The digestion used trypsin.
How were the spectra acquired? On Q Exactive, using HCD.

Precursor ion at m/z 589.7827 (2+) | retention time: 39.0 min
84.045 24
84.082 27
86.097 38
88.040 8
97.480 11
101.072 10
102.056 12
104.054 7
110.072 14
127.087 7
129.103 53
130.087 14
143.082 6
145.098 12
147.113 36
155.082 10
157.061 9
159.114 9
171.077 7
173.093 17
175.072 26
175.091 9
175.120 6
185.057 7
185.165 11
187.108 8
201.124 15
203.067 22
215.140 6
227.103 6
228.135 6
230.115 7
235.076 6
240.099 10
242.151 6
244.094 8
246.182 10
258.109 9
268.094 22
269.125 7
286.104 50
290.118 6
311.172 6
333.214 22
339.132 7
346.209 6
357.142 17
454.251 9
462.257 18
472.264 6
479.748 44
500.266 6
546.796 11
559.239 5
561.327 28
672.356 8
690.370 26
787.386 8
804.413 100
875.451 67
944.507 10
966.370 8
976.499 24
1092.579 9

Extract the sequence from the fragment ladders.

The neutral mass of the precursor (m/z 589.7827, 2+) is 1177.551 Da.

With water plus a proton (19.018) as the starting point, the y ladder from the C-terminus reads:
y1 147.113: +128.095 = K
y2 246.182: +99.069 = V
y3 333.214: +87.032 = S
y4 462.257: +129.043 = E
y5 561.327: +99.070 = V
y6 690.370: +129.043 = E
y7 804.413: +114.043 = N
y8 875.451: +71.038 = A
y9 976.499: +101.048 = T
Remaining mass between the last y ion and MH+: 202.06 = possibly A + M, or D + S (order not shown)

Reading, N- to C-terminus: <gap 202.06>TANEVESVK (unresolved stretches are given as masses).

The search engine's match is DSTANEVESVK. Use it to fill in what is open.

The gap of 202.06 is DS, calculated 202.059.
The whole peptide comes to 1177.546 Da, against 1177.551 measured.

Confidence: near certain, 99%
Labelled peaks: y1+ at 147.113, y2+ at 246.182, y3+ at 333.214, y4+ at 462.257, y5+ at 561.327, y6+ at 690.370, y7+ at 804.413, y8+ at 875.451, y9+ at 976.499, b2+ at 203.067, y1-H2O+ at 129.103, y1-NH3+ at 130.087, y6-H2O+ at 672.356, y7-NH3+ at 787.386, y9-H2O++ at 479.748, b2-H2O+ at 185.057, b3-H2O+ at 286.104, b4-H2O+ at 357.142, a1+ at 88.040, a2+ at 175.072, internal TA-CO at 145.098, internal TA-H2O at 155.082, internal SV-CO at 159.114, internal TA at 173.093, internal SV at 187.108, internal NE at 244.094, immonium E-H2O at 84.045, immonium K-NH3 at 84.082, immonium E at 102.056